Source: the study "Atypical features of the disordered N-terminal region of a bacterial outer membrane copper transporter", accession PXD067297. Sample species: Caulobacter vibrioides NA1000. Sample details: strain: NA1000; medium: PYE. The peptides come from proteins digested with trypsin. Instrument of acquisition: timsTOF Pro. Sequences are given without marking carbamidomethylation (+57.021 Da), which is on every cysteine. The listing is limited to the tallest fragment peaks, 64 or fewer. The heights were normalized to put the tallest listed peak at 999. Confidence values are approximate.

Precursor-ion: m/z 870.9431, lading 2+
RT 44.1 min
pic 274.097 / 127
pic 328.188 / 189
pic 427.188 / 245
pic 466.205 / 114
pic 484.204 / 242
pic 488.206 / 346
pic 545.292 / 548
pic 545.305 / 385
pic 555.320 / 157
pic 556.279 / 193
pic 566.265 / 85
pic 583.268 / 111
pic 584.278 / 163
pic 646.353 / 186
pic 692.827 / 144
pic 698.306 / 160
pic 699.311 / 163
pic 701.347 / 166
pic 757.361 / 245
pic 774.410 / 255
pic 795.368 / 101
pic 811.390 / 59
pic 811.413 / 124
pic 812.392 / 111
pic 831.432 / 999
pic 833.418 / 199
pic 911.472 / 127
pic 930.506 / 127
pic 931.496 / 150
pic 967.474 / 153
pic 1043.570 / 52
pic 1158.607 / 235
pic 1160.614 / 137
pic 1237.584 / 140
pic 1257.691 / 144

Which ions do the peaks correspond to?
int(VDL) = 328.188; b4 = 427.188; b5 = 484.204; y5 = 545.305; b6 = 583.268; y6 = 646.353; b7 = 698.306; y7 = 774.410; b8 = 811.390; y8 = 831.432; y9 = 930.506; b10 = 967.474; y10 = 1043.570; y11 = 1158.607; y12 = 1257.691

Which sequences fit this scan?
[Gln->pyro-Glu]-QVSEGVDLVGQTGEALR 99%

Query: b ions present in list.
b4, b5, b6, b7, b8 and b10.

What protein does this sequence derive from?
Methyl-accepting chemotaxis protein (CCNA_02402, A0A0H3CAJ9), residues 392 to 408.

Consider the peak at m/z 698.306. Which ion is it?
The signal at m/z 698.306 is annotated b7: the first 7 residues (QVSEGVD), charge 1+.

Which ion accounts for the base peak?
Identity of m/z 831.432: y8 - the last 8 residues (GQTGEALR), charge 1+.